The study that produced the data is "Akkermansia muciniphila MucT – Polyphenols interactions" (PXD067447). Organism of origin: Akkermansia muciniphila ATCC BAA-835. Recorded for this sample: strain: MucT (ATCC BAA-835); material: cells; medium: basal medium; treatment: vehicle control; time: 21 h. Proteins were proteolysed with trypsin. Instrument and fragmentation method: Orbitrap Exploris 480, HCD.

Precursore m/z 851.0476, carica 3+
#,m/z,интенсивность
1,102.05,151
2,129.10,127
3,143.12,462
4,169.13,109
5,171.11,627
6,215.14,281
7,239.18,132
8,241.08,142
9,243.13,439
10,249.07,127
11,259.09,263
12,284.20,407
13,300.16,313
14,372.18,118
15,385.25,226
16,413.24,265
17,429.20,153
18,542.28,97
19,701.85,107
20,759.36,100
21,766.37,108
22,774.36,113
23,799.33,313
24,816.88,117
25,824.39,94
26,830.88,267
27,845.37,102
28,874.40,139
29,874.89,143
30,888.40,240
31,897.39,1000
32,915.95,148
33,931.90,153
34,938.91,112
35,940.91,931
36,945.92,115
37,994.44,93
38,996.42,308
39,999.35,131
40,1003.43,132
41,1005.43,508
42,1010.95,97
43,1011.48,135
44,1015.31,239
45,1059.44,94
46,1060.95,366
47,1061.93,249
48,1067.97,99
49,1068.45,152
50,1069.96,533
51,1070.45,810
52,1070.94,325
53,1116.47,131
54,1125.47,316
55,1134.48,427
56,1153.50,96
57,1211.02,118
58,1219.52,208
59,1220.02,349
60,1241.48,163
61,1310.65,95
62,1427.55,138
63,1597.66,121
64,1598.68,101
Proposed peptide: no confident match
Measured neutral mass: 2550.121 Da